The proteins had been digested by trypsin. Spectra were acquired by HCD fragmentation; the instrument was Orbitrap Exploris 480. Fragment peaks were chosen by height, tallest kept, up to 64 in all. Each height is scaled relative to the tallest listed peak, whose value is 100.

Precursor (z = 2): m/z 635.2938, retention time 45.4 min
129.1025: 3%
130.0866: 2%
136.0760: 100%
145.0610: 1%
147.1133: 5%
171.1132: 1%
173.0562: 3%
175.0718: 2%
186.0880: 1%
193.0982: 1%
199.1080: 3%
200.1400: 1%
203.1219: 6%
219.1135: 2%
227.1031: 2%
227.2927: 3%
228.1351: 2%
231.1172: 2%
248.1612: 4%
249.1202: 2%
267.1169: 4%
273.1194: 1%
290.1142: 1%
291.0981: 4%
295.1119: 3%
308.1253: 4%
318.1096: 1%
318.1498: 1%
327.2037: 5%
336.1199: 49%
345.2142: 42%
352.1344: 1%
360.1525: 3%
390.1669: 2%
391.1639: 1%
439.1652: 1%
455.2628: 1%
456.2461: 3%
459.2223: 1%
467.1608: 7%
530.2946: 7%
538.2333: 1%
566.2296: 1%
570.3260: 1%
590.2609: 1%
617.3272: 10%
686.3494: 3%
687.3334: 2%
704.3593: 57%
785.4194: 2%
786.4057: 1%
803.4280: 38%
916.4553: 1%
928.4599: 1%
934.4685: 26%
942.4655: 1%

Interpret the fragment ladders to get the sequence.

The precursor is at m/z 635.2938, its charge is 2+, and its neutral mass is 1268.573 Da.

The y ions, taken from the C-terminus, build up from water plus a proton (19.018):
y1 147.1133: +128.0955 = K
y2 248.1612: +101.0479 = T
y3 345.2142: +97.0530 = P
y5 530.2946: +185.0804 = a gap, perhaps A + N, or G + Q
y6 617.3272: +87.0326 = S
y7 704.3593: +87.0321 = S
y8 803.4280: +99.0687 = V
y9 934.4685: +131.0405 = M
Step from the last y ion to MH+: 335.11 = a gap of unknown composition

b series, N-terminal end first, starting from the mass of a proton (1.007):
b2 173.0562: +172.0489 = a gap, perhaps D + G
b3 336.1199: +163.0637 = Y
b4 467.1608: +131.0409 = M
b5 566.2296: +99.0688 = V

The steps fix <gap 172.0489>YMVSS<gap 185.0804>PTK, where a mass stands for residues that they leave open.

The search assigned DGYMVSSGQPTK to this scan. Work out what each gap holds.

172.0489 Da is DG, whose residues add up to 172.048.
185.0804 Da is GQ, whose residues add up to 185.080.
Peptide mass: 1268.571 Da (calculated).

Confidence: 0.99
Identified fragments: 129.1025 = y1-18, 130.0866 = y1-17, 136.0760 = imm(Y), 145.0610 = a2, 147.1133 = y1, 171.1132 = internal-PT-28, 173.0562 = b2, 175.0718 = internal-SS, 186.0880 = internal-GQ, 199.1080 = internal-PT, 203.1219 = internal-MV-28, 231.1172 = internal-MV, 248.1612 = y2, 267.1169 = internal-YM-28, 273.1194 = internal-SGQ, 295.1119 = internal-YM, 308.1253 = a3, 318.1096 = b3-18, 318.1498 = internal-MVS, 327.2037 = y3-18, 336.1199 = b3, 345.2142 = y3, 352.1344 = internal-GYM, 360.1525 = internal-SSGQ, 439.1652 = a4, 455.2628 = y4-18, 456.2461 = y4-17, 459.2223 = y9-17^2+, 467.1608 = b4, 530.2946 = y5, 538.2333 = a5, 566.2296 = b5, 617.3272 = y6, 686.3494 = y7-18, 687.3334 = y7-17, 704.3593 = y7, 785.4194 = y8-18, 786.4057 = y8-17, 803.4280 = y8, 916.4553 = y9-18, 934.4685 = y9